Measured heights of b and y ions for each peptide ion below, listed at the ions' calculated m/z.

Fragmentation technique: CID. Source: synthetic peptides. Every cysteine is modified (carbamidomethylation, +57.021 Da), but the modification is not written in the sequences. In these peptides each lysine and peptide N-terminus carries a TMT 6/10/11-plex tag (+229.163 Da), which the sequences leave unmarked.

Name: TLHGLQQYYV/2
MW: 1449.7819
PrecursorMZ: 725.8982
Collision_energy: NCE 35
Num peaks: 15
331.218 1 b(1)
376.237 1 b(5)^2
440.266 8 b(6)^2
444.302 3 b(2)
504.251 49 y(8)^2
572.271 38 y(4)
581.361 8 b(3)
585.827 100 b(8)^2
638.382 3 b(4)
667.359 52 b(9)^2
700.330 2 y(5)
751.466 9 b(5)
879.525 13 b(6)
1007.495 8 y(8)
1170.647 2 b(8)

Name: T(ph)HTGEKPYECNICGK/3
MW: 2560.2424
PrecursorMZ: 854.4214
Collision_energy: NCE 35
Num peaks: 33
325.149 1 b(3)^2
376.276 22 y(1)
410.731 1 y(5)^2
411.184 11 b(1)
418.181 1 b(5)^2
433.297 9 y(2)
490.746 6 y(6)^2
548.243 12 b(2)
593.328 26 y(3)
596.810 18 b(6)^2
636.799 5 y(8)^2
645.336 5 b(7)^2
649.291 6 b(3)
685.326 13 y(9)^2
706.412 15 y(4)
726.868 7 b(8)^2
791.389 53 b(9)^2
820.455 13 y(5)
835.355 23 b(5)
863.955 41 y(10)^2
871.405 7 b(10)^2
928.476 12 y(11)^2
956.987 21 y(12)^2
980.485 18 y(6)
984.968 23 b(12)^2
1007.511 17 y(13)^2
1064.984 5 b(13)^2
1076.040 100 y(14)^2
1093.494 4 b(14)^2
1109.528 9 y(7)
1192.613 5 b(6)
1272.591 2 y(8)
1369.644 18 y(9)

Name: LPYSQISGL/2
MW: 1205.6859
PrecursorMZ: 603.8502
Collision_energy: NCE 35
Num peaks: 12
189.123 5 y(2)
276.155 41 y(3)
343.254 44 b(1)
389.239 17 y(4)
440.307 5 b(2)
517.298 7 y(5)
690.402 7 b(4)
818.461 61 b(5)
864.446 27 y(8)
931.545 100 b(6)
1018.577 17 b(7)
1075.599 17 b(8)

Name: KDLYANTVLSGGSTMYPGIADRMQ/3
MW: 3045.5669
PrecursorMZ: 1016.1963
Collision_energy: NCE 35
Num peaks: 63
351.731 4 b(2)^2
408.273 1 b(3)^2
434.218 5 y(3)
444.224 2 y(8)^2
489.805 4 b(4)^2
525.755 4 y(9)^2
549.245 5 y(4)
582.345 11 b(6)^2
587.428 6 b(1)
591.276 2 y(10)^2
620.282 12 y(5)
632.869 19 b(7)^2
641.800 1 y(11)^2
682.403 25 b(8)^2
685.316 5 y(12)^2
702.455 7 b(2)
713.826 4 y(13)^2
733.366 3 y(6)
738.945 27 b(9)^2
742.337 3 y(14)^2
782.461 22 b(10)^2
785.853 6 y(15)^2
790.388 8 y(7)
810.972 14 b(11)^2
815.539 9 b(3)
839.482 25 b(12)^2
842.395 9 y(16)^2
882.998 21 b(13)^2
887.440 87 y(8)
891.929 8 y(17)^2
933.522 35 b(14)^2
942.453 12 y(18)^2
978.602 10 b(4)
999.043 23 b(15)^2
999.475 21 y(19)^2
1034.993 3 y(20)^2
1049.640 4 b(5)
1050.504 29 y(9)
1080.574 100 b(16)^2
1116.525 5 y(21)^2
1129.101 6 b(17)^2
1157.611 7 b(18)^2
1163.682 7 b(6)
1173.067 4 y(22)^2
1181.544 16 y(10)
1214.153 15 b(19)^2
1230.580 6 y(23)^2
1249.672 10 b(20)^2
1264.730 6 b(7)
1282.592 12 y(11)
1307.185 4 b(21)^2
1363.799 11 b(8)
1369.624 9 y(12)
1385.236 6 b(22)^2
1426.645 8 y(13)
1450.756 8 b(23)^2
1476.883 7 b(9)
1483.667 15 y(14)
1563.915 2 b(10)
1570.699 13 y(15)
1683.783 9 y(16)
1782.851 1 y(17)
1997.942 1 y(19)

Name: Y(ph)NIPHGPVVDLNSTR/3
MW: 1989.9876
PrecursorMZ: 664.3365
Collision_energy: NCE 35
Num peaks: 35
353.180 3 y(6)^2
363.199 4 y(3)
402.714 2 y(7)^2
452.248 2 y(8)^2
467.723 76 b(5)^2
473.200 11 b(1)
477.242 7 y(4)
496.234 73 b(6)^2
500.775 12 y(9)^2
529.285 6 y(10)^2
544.760 7 b(7)^2
587.243 29 b(2)
590.326 53 y(5)
594.294 32 b(8)^2
597.815 10 y(11)^2
643.828 83 b(9)^2
646.341 61 y(12)^2
700.327 100 b(3)
701.342 95 b(10)^2
702.883 24 y(13)^2
705.353 26 y(6)
757.884 3 b(11)^2
759.905 2 y(14)^2
797.380 11 b(4)
804.421 36 y(7)
814.905 8 b(12)^2
858.421 5 b(13)^2
903.489 8 y(8)
908.945 6 b(14)^2
934.439 25 b(5)
991.460 7 b(6)
1000.542 64 y(9)
1057.564 76 y(10)
1194.623 6 y(11)
1291.675 2 y(12)

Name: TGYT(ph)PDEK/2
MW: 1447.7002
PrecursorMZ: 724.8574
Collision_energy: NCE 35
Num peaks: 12
331.218 3 b(1)
376.276 14 y(1)
388.239 2 b(2)
505.318 64 y(2)
551.303 8 b(3)
620.345 2 y(3)
717.398 100 y(4)
732.317 3 b(4)
944.396 26 b(6)
1061.475 2 y(6)
1073.439 5 b(7)
1118.497 2 y(7)